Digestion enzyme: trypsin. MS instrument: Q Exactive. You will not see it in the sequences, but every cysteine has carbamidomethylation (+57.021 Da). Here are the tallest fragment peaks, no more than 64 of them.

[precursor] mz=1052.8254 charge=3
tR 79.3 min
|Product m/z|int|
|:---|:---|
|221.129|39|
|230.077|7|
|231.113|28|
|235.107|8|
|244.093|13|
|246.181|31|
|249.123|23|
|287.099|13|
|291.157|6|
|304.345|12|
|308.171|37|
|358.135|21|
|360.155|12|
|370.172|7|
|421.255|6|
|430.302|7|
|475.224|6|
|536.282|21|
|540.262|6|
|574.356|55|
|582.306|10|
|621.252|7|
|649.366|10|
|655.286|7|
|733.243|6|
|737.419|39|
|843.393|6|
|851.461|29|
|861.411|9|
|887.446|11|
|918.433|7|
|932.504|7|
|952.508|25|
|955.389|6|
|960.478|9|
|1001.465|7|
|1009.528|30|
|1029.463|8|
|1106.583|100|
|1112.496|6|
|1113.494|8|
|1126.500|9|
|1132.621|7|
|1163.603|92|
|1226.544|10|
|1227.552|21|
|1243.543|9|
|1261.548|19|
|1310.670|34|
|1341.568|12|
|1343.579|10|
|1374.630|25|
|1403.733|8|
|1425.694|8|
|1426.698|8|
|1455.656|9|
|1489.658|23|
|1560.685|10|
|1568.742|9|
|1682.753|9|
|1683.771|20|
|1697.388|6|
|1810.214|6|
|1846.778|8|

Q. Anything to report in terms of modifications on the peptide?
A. Negative.

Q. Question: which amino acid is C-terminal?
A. The residue is lysine (K).

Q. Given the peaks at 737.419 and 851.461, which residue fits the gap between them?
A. Difference 114.042, in line with asparagine (N) (residue mass 114.043).

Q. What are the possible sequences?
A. FTENETLGHTMIDAGNDFGPGTNYGSALVK [0.99]

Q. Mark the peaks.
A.
221.129,a2+
230.077,internal ND
231.113,b2-H2O+
244.093,internal EN
246.181,y2+
249.123,b2+
287.099,internal GND
308.171,internal LGH
358.135,internal DAGN
360.155,b3-H2O+
370.172,internal PGTN
430.302,y4+
574.356,y6+
582.306,y12++
621.252,b5+
737.419,y7+
851.461,y8+
952.508,y9+
1001.465,a9+
1009.528,y10+
1029.463,b9+
1106.583,y11+
1112.496,b10-H2O+
1113.494,b10-H2O+ isotope
1163.603,y12+
1243.543,b11-H2O+
1261.548,b11+
1310.670,y13+
1374.630,b12+
1425.694,y14+
1426.698,y14+ isotope
1489.658,b13+
1560.685,b14+
1846.778,b17+

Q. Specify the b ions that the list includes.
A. b2, b5, b9, b11, b12, b13, b14 and b17.